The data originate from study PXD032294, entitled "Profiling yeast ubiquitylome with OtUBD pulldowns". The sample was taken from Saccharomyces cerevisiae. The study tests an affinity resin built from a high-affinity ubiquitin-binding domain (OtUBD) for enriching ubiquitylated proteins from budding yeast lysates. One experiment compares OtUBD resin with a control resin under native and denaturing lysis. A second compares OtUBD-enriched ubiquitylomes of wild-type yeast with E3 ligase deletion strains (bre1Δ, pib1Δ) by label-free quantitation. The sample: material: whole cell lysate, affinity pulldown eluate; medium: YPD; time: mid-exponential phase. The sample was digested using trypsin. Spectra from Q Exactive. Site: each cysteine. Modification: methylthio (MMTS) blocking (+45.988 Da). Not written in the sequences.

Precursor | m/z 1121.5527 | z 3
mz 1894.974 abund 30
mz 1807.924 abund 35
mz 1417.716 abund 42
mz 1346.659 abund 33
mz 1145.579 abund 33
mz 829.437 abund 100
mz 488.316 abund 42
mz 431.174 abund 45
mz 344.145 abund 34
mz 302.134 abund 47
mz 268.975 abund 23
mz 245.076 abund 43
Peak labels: 829.44 = y7 | 302.13 = b3 | 431.17 = b4 | 245.08 = internal-DE | 488.32 = y4 | 1807.92 = y16 | 344.15 = internal-VDE | 1145.58 = y10 | 1894.97 = y17
Proposed peptide: SVDEVAAFSNSYVVSGHLNQLQSTPEDLLSR, uncertain, 60%
Neutral mass: 3361.636 Da